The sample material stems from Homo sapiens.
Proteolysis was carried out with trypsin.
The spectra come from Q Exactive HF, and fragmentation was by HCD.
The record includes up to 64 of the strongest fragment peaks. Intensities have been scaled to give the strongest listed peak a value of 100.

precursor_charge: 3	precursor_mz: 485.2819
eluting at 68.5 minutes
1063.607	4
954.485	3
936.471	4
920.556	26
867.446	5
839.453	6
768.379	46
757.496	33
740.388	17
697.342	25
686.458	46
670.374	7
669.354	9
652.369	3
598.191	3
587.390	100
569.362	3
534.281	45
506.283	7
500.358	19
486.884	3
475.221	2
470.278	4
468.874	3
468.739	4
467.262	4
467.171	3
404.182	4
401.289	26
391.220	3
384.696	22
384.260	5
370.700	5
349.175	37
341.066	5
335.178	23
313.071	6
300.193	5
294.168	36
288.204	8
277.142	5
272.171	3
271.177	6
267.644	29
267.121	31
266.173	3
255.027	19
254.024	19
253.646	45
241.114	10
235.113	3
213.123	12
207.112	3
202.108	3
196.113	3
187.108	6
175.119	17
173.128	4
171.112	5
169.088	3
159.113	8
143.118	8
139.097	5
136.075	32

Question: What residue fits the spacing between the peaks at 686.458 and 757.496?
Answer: Taking the difference yields 71.038, in agreement with alanine (A), residue mass 71.037.

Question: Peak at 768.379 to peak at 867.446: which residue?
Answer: A residue mass of 99.068, that of valine (V), matches the observed gap of 99.067.

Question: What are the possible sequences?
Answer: RHPE(me)YAVSVLLR
Confidence in the match: highly likely, 90%

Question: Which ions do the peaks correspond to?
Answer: 136.075 -> Y immonium; 143.118 -> internal AV-CO; 171.112 -> internal AV; 175.119 -> y1; 187.108 -> b3-H2O^2; 196.113 -> b3^2; 266.173 -> a2; 267.644 -> b4^2; 271.177 -> y2-NH3; 277.142 -> b2-NH3; 288.204 -> y2; 294.168 -> b2; 300.193 -> internal SVL; 349.175 -> b5^2; 384.260 -> y3-NH3; 384.696 -> b6^2; 391.220 -> b3; 401.289 -> y3; 404.182 -> internal PE(me)Y; 468.739 -> b8-H2O^2; 475.221 -> internal PE(me)YA; 500.358 -> y4; 506.283 -> a4; 534.281 -> b4; 587.390 -> y5; 686.458 -> y6; 697.342 -> b5; 740.388 -> a6; 757.496 -> y7; 768.379 -> b6; 839.453 -> a7; 867.446 -> b7; 920.556 -> y8; 936.471 -> b8-H2O; 954.485 -> b8; 1063.607 -> y9

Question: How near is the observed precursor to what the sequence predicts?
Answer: Computed m/z 485.2807, giving +2.6 ppm error.

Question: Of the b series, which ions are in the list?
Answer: b2, b3, b4, b5, b6, b7 and b8.